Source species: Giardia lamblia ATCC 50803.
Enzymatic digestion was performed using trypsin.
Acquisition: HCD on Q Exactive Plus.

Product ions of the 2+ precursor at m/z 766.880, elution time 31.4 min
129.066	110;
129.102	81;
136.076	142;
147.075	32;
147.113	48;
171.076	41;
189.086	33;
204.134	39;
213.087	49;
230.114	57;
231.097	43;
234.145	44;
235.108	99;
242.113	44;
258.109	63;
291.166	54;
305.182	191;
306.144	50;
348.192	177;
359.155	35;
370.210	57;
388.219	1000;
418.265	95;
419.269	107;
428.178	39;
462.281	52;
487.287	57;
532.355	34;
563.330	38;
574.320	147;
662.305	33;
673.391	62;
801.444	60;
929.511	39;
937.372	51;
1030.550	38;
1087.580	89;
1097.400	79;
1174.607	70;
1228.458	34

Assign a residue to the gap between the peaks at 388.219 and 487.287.
It works out to 99.068, which fits valine (V) (residue mass 99.068).

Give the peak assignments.
* 388.219 = y4
* 574.320 = y6
* 129.066 = b2
* 1087.580 = y11
* 129.102 = y1-H2O
* 1174.607 = y12
* 258.109 = b3
* 673.391 = y7
* 801.444 = y8
* 370.210 = y4-H2O
* 487.287 = y5
* 230.114 = a3
* 291.166 = y3
* 213.087 = internal ET-H2O
* 147.113 = y1
* 242.113 = internal PGS
* 234.145 = y2
* 231.097 = internal ET
* 171.076 = internal TS-H2O
* 428.178 = b5-H2O
* 929.511 = y9
* 1030.550 = y10
* 359.155 = b4
* 189.086 = internal TS

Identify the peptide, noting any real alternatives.
GAETSGTQQVSVPGSK (prob. 99%)

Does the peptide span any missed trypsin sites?
No site was missed.

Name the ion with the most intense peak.
You are looking at y4 at m/z 388.219, which corresponds to the last 4 residues (PGSK), charge 1+.

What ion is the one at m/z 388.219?
The ion y4 accounts for m/z 388.219: the last 4 residues (PGSK), charge 1+.